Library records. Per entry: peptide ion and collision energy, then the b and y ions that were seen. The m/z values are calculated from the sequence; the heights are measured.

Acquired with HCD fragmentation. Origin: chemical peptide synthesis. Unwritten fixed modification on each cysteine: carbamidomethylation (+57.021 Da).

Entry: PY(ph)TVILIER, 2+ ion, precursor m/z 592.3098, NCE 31
175.12 38 y1
304.16 16 y2
341.09 76 b2
417.25 26 y3
442.14 41 b3
530.33 63 y4
541.21 54 b4
643.41 61 y5
654.29 30 b5
742.48 34 y6
767.37 17 b6
843.53 100 y7
880.46 4 b7
1009.50 2 b8
1086.56 50 y8

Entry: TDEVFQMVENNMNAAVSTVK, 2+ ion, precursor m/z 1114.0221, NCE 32
147.11 14 y1
217.08 40 b2
246.18 9 y2
346.12 100 b3
347.23 13 y3
434.26 81 y4
445.19 59 b4
533.33 29 y5
592.26 20 b5
604.37 30 y6
675.40 19 y7
720.32 19 b6
789.45 24 y8
851.36 24 b7
920.49 20 y9
950.43 9 b8
1034.53 19 y10
1079.47 2 b9
1148.57 41 y11
1277.62 65 y12
1376.68 41 y13
1507.72 21 y14
1635.78 7 y15
1782.85 2 y16

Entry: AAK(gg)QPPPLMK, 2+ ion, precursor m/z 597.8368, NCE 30
147.11 10 y1
278.15 4 y2
385.22 34 b3
391.24 1 y3
402.72 1 b7^2
488.29 7 y4
513.28 11 b4
526.80 11 y8^2
585.34 22 y5
610.33 2 b5
682.40 100 y6
707.38 2 b6
810.45 6 y7
917.52 2 b8
1048.56 2 b9

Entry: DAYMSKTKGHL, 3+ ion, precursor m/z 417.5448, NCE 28
132.10 4 y1
187.07 21 b2
269.16 4 y2
326.18 6 y3
342.21 4 y6^2
350.13 4 b3
385.73 28 y7^2
451.25 71 y8^2
454.28 4 y4
532.78 100 y9^2
555.32 14 y5
560.27 3 b10^2
568.30 10 y10^2
683.42 5 y6
770.45 25 y7
901.49 3 y8

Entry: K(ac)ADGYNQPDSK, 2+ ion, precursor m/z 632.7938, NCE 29
147.11 8 y1
234.14 35 y2
242.15 44 b2
349.17 6 y3
357.18 24 b3
414.20 4 b4
446.22 93 y4
574.28 8 y5
577.26 6 b5
688.33 21 y6
691.30 5 b6
819.36 17 b7
851.39 9 y7
908.41 37 y8
1023.44 100 y9
1094.47 40 y10